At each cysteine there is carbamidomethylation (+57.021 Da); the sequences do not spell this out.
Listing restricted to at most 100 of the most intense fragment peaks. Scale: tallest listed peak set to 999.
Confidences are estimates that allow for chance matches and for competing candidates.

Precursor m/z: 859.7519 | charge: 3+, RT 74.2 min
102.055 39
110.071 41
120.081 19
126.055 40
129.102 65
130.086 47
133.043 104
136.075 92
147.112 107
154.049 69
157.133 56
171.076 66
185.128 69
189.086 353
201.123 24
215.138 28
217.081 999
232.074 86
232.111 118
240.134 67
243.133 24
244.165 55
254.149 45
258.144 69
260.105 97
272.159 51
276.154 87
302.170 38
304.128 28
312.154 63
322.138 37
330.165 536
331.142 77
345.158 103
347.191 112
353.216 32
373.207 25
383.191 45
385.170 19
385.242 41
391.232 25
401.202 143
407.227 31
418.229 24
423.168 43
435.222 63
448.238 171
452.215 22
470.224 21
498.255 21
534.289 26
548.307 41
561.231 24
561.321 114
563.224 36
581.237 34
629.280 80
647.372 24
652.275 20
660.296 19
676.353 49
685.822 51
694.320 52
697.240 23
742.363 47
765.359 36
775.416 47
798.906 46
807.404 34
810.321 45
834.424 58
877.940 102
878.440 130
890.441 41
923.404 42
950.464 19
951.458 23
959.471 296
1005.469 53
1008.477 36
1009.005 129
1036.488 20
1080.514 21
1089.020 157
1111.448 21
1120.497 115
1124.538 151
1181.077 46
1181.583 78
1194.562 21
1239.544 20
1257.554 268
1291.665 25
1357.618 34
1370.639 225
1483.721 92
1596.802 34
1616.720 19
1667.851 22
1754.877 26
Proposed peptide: SELACVYSALILHDDDVDITAEK [99%]
Mods: only the fixed ones
Chemical formula: C111H177N27O41S
Theoretical neutral mass: 2576.2316 Da
Precursor error: +0.9 ppm
Intensity explained: 85%
Backbone bonds with an ion: 21 of 22
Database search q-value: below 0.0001
Observed mass: 2576.234 Da
Interpreted peaks: imm. E = 102.055 | imm. H = 110.071 | y1-18 = 129.102 | y1-17 = 130.086 | imm. C(cam) = 133.043 | imm. Y = 136.075 | y1 = 147.112 | int(LA-28) = 157.133 | int(LA) = 185.128 | a2 = 189.086 | int(IT) = 215.138 | b2 = 217.081 | int(AC) = 232.074 | int(CV-28) = 232.111 | int(EL) = 243.133 | y2-18 = 258.144 | int(CV) = 260.105 | y5-18^2 = 272.159 | y2 = 276.154 | a3 = 302.170 | int(YSA-18) = 304.128 | b3-18 = 312.154 | int(YSA) = 322.138 | b3 = 330.165 | int(ACV) = 331.142 | int(LAC) = 345.158 | y3 = 347.191 | a4 = 373.207 | b4-18 = 383.191 | int(SALI) = 385.242 | b4 = 401.202 | int(CVY) = 423.168 | int(YSAL) = 435.222 | y4 = 448.238 | b5 = 561.231 | y5 = 561.321 | y11^2 = 629.280 | b6 = 660.296 | y6 = 676.353 | y12^2 = 685.822 | y13^2 = 742.363 | y7 = 775.416 | y14^2 = 798.906 | y15^2 = 834.424 | y16^2 = 877.940 | y16^2 iso1 = 878.440 | y8 = 890.441 | y17-18^2 = 950.464 | y17^2 = 959.471 | y9 = 1005.469 | y18^2 = 1009.005 | y19-17^2 = 1080.514 | y19^2 = 1089.020 | y10 = 1120.497 | y20^2 = 1124.538 | y21^2 = 1181.077 | y21^2 iso1 = 1181.583 | y11-18 = 1239.544 | y11 = 1257.554 | y12 = 1370.639 | y13 = 1483.721 | y14 = 1596.802 | y15 = 1667.851 | y16 = 1754.877

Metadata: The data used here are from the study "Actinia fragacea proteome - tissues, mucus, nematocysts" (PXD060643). Biological source: Actinia fragacea. Conditions of this sample: material: nematocysts; extract: SDT buffer protein extract, trypsin digest. The sample was digested using trypsin. The spectra were recorded on Q Exactive HF.